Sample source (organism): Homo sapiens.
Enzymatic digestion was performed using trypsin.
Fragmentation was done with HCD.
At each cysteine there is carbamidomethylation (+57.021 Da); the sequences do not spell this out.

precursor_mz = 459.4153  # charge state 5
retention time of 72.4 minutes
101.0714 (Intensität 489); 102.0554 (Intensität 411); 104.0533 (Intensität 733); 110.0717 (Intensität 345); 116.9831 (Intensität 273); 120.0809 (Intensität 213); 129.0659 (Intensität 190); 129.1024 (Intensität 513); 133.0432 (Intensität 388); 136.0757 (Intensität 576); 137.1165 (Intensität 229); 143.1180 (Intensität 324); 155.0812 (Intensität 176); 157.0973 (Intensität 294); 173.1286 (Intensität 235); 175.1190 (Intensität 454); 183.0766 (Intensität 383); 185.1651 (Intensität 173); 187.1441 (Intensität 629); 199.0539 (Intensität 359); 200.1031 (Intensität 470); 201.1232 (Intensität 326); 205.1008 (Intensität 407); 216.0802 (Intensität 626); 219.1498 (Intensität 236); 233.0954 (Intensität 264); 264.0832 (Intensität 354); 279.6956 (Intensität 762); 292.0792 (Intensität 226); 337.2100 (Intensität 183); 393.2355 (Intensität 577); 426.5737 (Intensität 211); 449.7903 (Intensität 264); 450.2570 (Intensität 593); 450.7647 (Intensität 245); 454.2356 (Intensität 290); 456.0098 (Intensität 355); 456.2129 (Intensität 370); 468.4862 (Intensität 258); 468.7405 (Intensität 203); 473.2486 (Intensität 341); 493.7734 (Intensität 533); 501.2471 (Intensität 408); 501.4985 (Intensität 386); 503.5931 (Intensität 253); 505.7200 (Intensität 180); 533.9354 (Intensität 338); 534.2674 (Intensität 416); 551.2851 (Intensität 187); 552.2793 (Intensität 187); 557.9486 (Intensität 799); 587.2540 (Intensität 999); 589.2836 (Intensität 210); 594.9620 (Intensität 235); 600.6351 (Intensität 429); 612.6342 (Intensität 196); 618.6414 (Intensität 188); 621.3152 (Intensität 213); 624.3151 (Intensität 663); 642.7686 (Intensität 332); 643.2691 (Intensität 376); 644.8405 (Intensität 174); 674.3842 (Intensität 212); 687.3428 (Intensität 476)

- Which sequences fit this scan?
  1. CMMAQYNRHDSPEDVKRR, probability 0.99

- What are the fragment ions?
  557.9486: y13(3+)
279.6956: y4(2+)
104.0533: Imm-M
624.3151: y15(3+)
450.2570: y7(2+)
136.0757: Imm-Y
493.7734: y8(2+)
101.0714: Imm-Q
175.1190: y1
600.6351: y14(3+)
102.0554: Imm-E
133.0432: a1
456.2129: precursor-NH3(5+) M+1
456.0098: precursor-NH3(5+)
264.0832: a2
110.0717: Imm-H
503.5931: y12(3+)
292.0792: b2
551.2851: y9(2+)
337.2100: y5(2+)

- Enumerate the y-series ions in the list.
  y1, y4, y5, y7, y8, y9, y12, y13, y14 and y15.

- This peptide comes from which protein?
  Stress-induced-phosphoprotein 1 (STIP1, P31948), residues 471 to 488.

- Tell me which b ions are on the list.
  b2.

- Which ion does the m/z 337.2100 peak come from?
  m/z 337.2100 is labelled y5(2+), which refers to the last 5 residues (DVKRR), charge 2+.